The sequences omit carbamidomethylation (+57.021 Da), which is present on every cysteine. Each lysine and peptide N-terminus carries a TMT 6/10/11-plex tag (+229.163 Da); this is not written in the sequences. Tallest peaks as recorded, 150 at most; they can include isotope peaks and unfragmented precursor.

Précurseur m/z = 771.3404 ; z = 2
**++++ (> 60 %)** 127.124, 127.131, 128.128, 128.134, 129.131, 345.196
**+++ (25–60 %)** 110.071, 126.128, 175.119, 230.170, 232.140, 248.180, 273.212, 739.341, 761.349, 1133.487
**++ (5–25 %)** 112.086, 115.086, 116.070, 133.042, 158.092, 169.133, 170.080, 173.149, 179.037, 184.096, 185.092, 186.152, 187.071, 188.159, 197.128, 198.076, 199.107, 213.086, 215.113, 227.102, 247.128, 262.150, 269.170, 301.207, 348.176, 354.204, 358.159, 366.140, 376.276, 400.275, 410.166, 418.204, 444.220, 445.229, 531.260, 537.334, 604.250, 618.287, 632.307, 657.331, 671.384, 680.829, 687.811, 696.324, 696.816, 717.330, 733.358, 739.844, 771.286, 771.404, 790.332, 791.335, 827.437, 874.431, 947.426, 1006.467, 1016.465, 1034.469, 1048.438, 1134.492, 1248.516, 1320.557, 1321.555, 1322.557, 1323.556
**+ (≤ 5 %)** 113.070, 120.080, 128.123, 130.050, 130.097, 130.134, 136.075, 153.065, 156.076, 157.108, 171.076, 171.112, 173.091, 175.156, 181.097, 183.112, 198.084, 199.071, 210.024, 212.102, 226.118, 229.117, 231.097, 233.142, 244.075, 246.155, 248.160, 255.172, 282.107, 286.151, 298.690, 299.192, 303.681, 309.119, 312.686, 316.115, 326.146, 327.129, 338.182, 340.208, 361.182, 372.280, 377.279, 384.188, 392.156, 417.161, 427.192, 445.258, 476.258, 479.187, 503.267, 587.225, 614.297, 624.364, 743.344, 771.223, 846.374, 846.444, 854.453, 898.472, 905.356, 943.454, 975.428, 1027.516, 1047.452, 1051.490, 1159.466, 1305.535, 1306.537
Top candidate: N(deam)GETELCM(ox)EGR 99%
Modifications: deamidation on N1 and oxidation on M8
Elemental formula: C57[13C]4H101N16[15N]O25S2
Calculated monoisotopic mass: 1540.6700 Da
Precursor mass error: -2.5 ppm
Matched intensity: 56%
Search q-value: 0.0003
Source protein: Activator of 90 kDa heat shock protein ATPase homolog 1 (AHSA1, O95433)
Protein positions: 295-305
Organism: Homo sapiens
Precursor neutral mass: 1540.666 Da
Residues the ladder does not order: G2-E3
Peaks accounted for: y1 at 175.119, y2 at 232.140, y3 at 361.182, b1 at 345.196, b3 at 531.260, b4 at 632.307, b5 at 761.349, b6 at 874.431, b7 at 1034.469, y1-18 at 157.108, y1-17 at 158.092, y2-17 at 215.113, y4-64 at 444.220, y5-64 at 604.250, y6-64 at 717.330, y7-64 at 846.374, y8-64 at 947.426, y10-64 at 1133.487, b4-18 at 614.297, b5-18 at 743.344, a3 at 503.267, a5 at 733.358, a6 at 846.444, a7 at 1006.467, precursor-64^2+ at 739.341, int. GETE at 417.161, R-17 immonium at 112.086, C(cam) immonium at 133.042, intact tag at 230.170, tag reporter at 126.128, tag reporter at 127.124, tag reporter at 127.131, tag reporter at 128.123, tag reporter at 128.128, tag reporter at 128.134, tag reporter at 129.131, tag reporter at 130.134, y2 isotope at 233.142, precursor-64^2+ isotope at 739.844, y10-64 isotope at 1134.492

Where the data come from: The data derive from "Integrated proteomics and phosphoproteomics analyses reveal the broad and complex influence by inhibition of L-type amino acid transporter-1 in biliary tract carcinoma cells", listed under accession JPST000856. Derived from Homo sapiens. Experimental condition: strain: KKU-055; material: biliary tract cancer cells; extract: whole proteome. Peptides were produced with trypsin as the protease. Measurements were performed with Q Exactive as the instrument.